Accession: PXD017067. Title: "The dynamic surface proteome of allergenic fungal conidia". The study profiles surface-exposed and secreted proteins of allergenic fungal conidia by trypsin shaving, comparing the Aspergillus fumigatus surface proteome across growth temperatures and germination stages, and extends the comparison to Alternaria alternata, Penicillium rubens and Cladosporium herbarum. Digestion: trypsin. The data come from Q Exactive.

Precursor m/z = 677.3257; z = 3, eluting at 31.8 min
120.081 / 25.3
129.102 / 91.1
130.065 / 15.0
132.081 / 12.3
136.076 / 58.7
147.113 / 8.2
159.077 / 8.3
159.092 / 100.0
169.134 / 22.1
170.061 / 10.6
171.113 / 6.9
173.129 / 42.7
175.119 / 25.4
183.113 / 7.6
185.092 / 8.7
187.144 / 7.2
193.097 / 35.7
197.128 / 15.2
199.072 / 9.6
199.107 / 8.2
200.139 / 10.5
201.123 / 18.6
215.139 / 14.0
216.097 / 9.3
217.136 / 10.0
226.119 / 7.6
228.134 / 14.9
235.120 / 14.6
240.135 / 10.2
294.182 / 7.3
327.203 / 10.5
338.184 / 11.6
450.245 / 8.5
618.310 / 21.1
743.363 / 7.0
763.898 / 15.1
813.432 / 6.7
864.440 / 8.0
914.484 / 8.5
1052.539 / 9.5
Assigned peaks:
136.076	imm Y
159.092	imm W
193.097	a2
327.203	PTK internal
338.184	HSL internal
618.310	y6
1052.539	y10
Shortlist:
1. GYWGTNLGEPHSLPTKESG | tentative